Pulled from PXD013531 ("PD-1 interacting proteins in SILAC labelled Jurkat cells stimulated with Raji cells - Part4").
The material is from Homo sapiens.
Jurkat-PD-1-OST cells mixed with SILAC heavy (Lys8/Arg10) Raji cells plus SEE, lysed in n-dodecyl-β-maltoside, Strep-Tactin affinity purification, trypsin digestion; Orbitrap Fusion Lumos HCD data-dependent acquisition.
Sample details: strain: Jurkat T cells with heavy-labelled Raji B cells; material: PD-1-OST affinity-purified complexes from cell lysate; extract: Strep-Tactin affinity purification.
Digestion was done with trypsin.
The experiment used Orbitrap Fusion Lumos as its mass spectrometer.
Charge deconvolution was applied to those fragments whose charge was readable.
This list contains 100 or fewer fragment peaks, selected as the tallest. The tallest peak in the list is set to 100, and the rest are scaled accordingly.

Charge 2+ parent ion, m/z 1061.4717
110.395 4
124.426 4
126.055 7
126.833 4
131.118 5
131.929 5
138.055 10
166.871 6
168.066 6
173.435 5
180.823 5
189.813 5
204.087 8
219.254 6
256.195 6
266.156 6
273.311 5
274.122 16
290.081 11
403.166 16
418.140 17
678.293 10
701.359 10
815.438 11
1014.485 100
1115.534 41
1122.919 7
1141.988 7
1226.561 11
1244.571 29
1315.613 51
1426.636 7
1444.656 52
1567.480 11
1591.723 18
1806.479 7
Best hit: IC(cam)EQFEAETPTDSETTQK(+8) (near certain, 99%)
Molecular formula: C81[13C]6H136N20[15N]2O37S; Calculated mass: 2120.9299 Da; Error: -0.5 ppm; Explained intensity: 75%; Source protein: Peroxisomal biogenesis factor 19 (PEX19, P40855); Species: Homo sapiens
Fragment annotation:
1014.485  y9
1444.656  y13
1315.613  y12
1115.534  y10
1244.571  y11
1591.723  y14
418.140  internal-C(cam)EQ
274.122  b2
403.166  b3
1226.561  y11-H2O
290.081  internal-C(cam)E
701.359  y6
678.293  b5
1426.636  y13-H2O
266.156  y2-NH3